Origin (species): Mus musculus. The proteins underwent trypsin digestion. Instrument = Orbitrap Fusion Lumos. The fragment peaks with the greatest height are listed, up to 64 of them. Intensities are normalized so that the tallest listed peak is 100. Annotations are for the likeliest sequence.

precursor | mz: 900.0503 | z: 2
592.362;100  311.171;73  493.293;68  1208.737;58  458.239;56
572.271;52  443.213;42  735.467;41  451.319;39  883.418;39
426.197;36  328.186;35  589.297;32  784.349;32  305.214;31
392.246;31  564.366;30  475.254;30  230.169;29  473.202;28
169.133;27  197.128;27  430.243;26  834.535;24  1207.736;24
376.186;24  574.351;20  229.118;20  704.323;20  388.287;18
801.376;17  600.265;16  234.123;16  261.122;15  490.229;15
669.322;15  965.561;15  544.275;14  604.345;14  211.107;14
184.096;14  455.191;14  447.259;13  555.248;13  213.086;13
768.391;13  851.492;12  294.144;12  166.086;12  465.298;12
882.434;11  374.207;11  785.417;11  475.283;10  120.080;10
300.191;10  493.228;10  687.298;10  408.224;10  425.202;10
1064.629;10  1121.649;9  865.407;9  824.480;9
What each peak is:
y1 451.319
y4 735.467
y5 834.535
y8 1207.736
b1 392.246
b2 493.293
b3 592.362
b6 965.561
b7 1064.629
b8 1121.649
b2-H2O 475.283
b3-H2O 574.351
a2 465.298
a3 564.366
PYI internal 374.207
cleaved tag 305.214
First choice: (tmtpro)-STVPYIVGINK(tmtpro) (confidence 99%)
Bonds covered: 7 of 10
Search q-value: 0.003
Residues the ladder does not order: P4-I6, I9-N10